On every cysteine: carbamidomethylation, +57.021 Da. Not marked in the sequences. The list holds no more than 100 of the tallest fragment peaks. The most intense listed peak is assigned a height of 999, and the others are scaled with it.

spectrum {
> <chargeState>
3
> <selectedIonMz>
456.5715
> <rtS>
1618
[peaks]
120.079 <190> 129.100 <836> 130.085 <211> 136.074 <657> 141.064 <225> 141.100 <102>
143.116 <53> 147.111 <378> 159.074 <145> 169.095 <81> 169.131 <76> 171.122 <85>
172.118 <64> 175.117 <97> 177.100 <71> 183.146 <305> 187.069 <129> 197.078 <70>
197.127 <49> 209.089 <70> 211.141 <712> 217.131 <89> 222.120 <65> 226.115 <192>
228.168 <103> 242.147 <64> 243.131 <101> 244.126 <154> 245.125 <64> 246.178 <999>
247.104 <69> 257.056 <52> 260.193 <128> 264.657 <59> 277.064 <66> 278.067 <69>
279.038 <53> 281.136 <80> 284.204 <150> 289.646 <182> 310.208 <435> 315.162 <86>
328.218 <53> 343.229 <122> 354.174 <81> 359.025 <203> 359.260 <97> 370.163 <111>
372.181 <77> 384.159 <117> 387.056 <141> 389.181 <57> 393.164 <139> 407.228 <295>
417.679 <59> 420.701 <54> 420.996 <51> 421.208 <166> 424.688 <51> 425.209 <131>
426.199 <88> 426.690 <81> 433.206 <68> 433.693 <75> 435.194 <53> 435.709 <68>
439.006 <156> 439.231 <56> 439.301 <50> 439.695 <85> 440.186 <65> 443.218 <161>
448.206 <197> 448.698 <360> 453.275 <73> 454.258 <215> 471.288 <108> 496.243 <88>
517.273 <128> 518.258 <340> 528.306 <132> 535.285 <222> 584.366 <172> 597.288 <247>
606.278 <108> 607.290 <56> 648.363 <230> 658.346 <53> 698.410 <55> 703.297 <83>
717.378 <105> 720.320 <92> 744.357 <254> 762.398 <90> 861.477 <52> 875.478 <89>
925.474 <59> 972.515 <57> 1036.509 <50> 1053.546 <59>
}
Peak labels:
129.10 y1-H2O+
136.07 Imm-Y
147.11 y1+
518.26 y4-NH3+
407.23 y3+
648.36 y5+
535.29 y4+
130.09 y1-NH3+
584.37 y5-CH4SO+
443.22 b4+
159.07 a2+
425.21 b4-H2O+
187.07 b2+
517.27 y4-H2O+
260.19 y2+
343.23 y3-CH4SO+
606.28 b5+
471.29 y4-CH4SO+
720.32 b6+
762.40 y6+
426.20 b4-NH3+
315.16 b3+
703.30 b6-NH3+
372.18 int(DKQ)
925.47 y7+
389.18 int(LQM[+15.9949])
698.41 y6-CH4SO+
861.48 y7-CH4SO+
1036.51 y8-NH3+
Match: ADKQYNLQM[+15.9949]LK (0.99)
Chemical formula: C59H98N16O19S; Monoisotopic mass: 1366.6915 Da; Mass error: +0.9 ppm; Backbone bonds with an ion: 9 of 10; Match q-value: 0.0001; Protein: Eukaryotic translation initiation factor 3 subunit E (TIF3E1, Q9C5Z3); Position in protein: 111-121; Taxon: Arabidopsis thaliana; Order not shown by the fragments: A1-D2

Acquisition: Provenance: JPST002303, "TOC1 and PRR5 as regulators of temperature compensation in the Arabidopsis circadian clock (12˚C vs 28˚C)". Source organism: Arabidopsis thaliana. The sample was digested using trypsin. The fragmentation method was HCD, and the measurements were made on Orbitrap Exploris 480.